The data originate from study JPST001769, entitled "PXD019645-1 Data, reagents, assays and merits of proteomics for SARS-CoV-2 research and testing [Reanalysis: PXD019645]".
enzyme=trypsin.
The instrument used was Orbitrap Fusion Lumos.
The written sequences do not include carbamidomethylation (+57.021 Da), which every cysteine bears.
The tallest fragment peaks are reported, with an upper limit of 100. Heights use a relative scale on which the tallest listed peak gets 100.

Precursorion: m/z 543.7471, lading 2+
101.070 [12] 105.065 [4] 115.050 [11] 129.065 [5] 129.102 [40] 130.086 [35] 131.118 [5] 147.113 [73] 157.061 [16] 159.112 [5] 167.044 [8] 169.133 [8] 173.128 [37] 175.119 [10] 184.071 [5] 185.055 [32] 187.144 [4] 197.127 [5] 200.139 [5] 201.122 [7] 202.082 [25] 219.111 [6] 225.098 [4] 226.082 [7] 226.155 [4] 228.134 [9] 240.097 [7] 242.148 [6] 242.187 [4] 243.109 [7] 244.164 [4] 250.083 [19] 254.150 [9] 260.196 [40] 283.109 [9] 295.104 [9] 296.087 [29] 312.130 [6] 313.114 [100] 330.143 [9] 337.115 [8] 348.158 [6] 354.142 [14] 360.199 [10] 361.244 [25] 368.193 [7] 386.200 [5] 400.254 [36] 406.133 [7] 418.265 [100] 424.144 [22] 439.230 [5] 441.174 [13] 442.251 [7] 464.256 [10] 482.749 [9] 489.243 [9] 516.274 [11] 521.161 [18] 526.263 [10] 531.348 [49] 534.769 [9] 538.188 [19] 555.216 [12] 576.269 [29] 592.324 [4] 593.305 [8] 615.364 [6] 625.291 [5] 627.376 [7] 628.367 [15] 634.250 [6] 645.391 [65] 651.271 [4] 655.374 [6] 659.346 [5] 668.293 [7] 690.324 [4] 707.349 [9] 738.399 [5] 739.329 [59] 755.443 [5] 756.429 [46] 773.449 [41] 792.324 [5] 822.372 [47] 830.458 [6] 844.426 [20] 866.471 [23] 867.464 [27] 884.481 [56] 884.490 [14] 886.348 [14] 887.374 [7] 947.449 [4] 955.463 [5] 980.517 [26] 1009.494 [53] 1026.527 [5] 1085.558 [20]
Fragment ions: y1+ at 175.119, y3+ at 360.199, y4+ at 489.243, y5+ at 576.269, y6+ at 739.329, b2+ at 201.122, b3+ at 348.158, y7-CH4SO+ at 822.372, b3-H2O+ at 330.143, a2+ at 173.128
Proposed peptides:
* SLM[+15.9949]YSEANR - fairly confident
Calculated monoisotopic mass: 1085.4812 Da
Precursor error: -1.4 ppm
Matched intensity: 13%
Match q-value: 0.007
Order taken from the database: S1-L2, A7-N8